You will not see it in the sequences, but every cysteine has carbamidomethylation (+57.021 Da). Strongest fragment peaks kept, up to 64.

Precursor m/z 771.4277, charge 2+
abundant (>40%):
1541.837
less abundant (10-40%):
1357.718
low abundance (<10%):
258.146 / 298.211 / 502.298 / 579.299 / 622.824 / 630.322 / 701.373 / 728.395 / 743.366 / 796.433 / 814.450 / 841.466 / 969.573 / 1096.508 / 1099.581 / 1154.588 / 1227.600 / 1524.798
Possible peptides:
1) AIICDKLPENIQK, probability 0.99
Molecular formula: C67H116N18O21S; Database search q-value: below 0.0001; Protein match: UDP-N-acetylmuramoyl-L-alanyl-D-glutamate--2,6-diaminopimelate ligase (murE, A0A1M5FUH5); Residues: 64-76; Taxon: Flavobacterium johnsoniae; Order not fixed by the main ion series: A1-I2, C4-D5, P8-E9, I11-K13
Interpreted peaks: 258.146 -> y2-NH3, 298.211 -> b3, 502.298 -> y4, 622.824 -> y10++, 701.373 -> b6, 728.395 -> y6, 796.433 -> b7-H2O, 814.450 -> b7, 969.573 -> y8, 1154.588 -> b10, 1227.600 -> y10-NH3, 1357.718 -> y11, 1541.837 -> p

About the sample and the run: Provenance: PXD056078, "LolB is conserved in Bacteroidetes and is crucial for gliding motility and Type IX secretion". Taxon: Flavobacterium johnsoniae. Digestion was done with trypsin. The experiment used timsTOF Pro as its mass spectrometer.